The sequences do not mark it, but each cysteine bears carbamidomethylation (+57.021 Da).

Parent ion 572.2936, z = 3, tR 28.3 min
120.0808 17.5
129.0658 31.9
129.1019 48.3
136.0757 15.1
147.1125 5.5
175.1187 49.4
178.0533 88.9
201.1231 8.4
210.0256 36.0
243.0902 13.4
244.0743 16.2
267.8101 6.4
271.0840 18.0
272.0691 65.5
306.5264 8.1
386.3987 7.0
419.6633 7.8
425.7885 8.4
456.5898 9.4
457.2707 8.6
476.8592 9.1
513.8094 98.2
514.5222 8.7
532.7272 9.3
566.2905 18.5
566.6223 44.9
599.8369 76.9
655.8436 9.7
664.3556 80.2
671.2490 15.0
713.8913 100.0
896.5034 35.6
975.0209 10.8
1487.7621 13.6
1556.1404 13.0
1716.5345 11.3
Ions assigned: 175.1187 = y1 +R | 457.2707 = y8++ | 513.8094 = y9++ +I | 599.8369 = y11++ +GD | 664.3556 = y12++ +E | 713.8913 = y13++ +V | 896.5034 = y8-NH3 | 655.8436 = y12-NH3++ | 271.0840 = b2-H2O | 272.0691 = b2-NH3 | 671.2490 = b6-H2O | 566.2905 = prec-H2O+++ | 566.6223 = prec-NH3+++
Peptide: QCVEGDIGGLRNLQR
ID confidence: 90%
Error: +0.5 ppm
Explained intensity: 61%
Cleavages seen: 6 of 14
Residues whose order the peaks leave open: Q1-C2, G5-D6, G8-Q14

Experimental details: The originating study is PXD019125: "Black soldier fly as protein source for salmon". Sampled organism(s): Salmo salar. The study tested how diets with graded levels of black soldier fly larvae meal or paste, replacing part of the protein of a fishmeal and plant protein control diet, affect gut health, immune response and the skin mucus proteome of pre-smolt Atlantic salmon. Seven diets (two controls, three larvae meal levels, two larvae paste levels) were fed to triplicate tanks for seven weeks, and skin mucus from three fish per diet was analysed by label-free proteomics. Conditions of this sample: material: skin mucus; time: 7 weeks of feeding. The enzyme used for digestion was trypsin. The measurements used Q Exactive as the mass spectrometer and HCD for fragmentation.